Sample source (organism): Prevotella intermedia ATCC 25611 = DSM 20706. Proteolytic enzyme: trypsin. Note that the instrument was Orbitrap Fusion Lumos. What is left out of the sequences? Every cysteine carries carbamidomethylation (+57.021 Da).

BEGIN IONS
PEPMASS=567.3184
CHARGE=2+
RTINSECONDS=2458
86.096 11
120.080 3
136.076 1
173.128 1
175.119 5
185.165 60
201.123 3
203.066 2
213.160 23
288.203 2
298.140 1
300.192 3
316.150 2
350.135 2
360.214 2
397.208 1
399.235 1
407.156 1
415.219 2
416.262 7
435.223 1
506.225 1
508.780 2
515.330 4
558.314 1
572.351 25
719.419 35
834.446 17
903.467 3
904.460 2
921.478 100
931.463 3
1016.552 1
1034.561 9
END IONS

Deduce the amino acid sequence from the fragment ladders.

The precursor m/z of 567.3184 at charge 2+ translates to a neutral mass of 1132.622 Da.

The y ions, taken from the C-terminus, build up from water plus a proton (19.018):
y1 175.119: +156.101 = R
y2 288.203: +113.084 = L/I
y3 416.262: +128.059 = Q
y4 515.330: +99.068 = V
y5 572.351: +57.021 = G
y6 719.419: +147.068 = F
y7 834.446: +115.027 = D
y8 921.478: +87.032 = S
y9 1034.561: +113.083 = L/I
Beyond the last y ion, up to the whole peptide (MH+): 99.07 = V

b series, reading in from the N-terminus, initial value a proton (1.007):
b2 213.160: +212.153 = a gap consistent with L/I + V
b3 300.192: +87.032 = S
b4 415.219: +115.027 = D

Calculated mass 1132.624 Da; matched peptide VLSDFGVQIR. The masses do not tell L from I, so that choice is not read from the ladders.

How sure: secure
Ion assignments: 86.096 is immonium L/I, 120.080 is immonium F, 173.128 is int. LS-CO, 175.119 is y1, 185.165 is a2, 201.123 is int. LS, 203.066 is int. SD, 213.160 is b2, 288.203 is y2, 298.140 is int. LSD-H2O, 300.192 is b3, 316.150 is int. LSD, 350.135 is int. SDF, 360.214 is y6²⁺, 397.208 is b4-H2O, 399.235 is y3-NH3, 407.156 is int. SDFG, 415.219 is b4, 416.262 is y3, 508.780 is y9-H2O²⁺, 515.330 is y4, 558.314 is precursor-H2O²⁺, 572.351 is y5, 719.419 is y6, 834.446 is y7, 903.467 is y8-H2O, 904.460 is y8-NH3, 921.478 is y8, 1016.552 is y9-H2O, 1034.561 is y9